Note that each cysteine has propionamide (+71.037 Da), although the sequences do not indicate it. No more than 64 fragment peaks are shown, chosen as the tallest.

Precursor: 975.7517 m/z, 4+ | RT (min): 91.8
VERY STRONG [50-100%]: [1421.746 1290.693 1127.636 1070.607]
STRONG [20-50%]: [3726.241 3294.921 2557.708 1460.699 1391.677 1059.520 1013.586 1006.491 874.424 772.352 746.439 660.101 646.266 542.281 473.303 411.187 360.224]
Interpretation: EIEGIFNATTSEVSWISSIMLAVMYGGGPISSVLVNK (confidence 0.90)
Mods: none; Chemical formula: C175H279N41O55S2; Precursor error: +1.0 ppm; Matched intensity: 78%; Observed mass: 3898.978 Da; Order taken from the database: E1-I5, F6-A8, T9-V13, S14-V23, G28-I30, S31-V33, V35-K37
Annotated peaks:
360.224 y3
411.187 b4-H2O
473.303 y4
542.281 b5
746.439 y7
874.424 b8
1013.586 y10
1059.520 b10-NH3
1070.607 y11
1127.636 y12
1290.693 y13
1391.677 b13
1421.746 y14
1460.699 b14-H2O

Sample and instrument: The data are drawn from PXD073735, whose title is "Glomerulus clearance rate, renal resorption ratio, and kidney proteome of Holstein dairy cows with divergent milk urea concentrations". In terms of species, the sample is from Bos taurus. Experimental condition: strain: German Holstein; material: kidney cortex and medulla; medium: total mixed ration, 15% crude protein. The proteins were cleaved with trypsin. Mass spectrometer used: Q Exactive HF.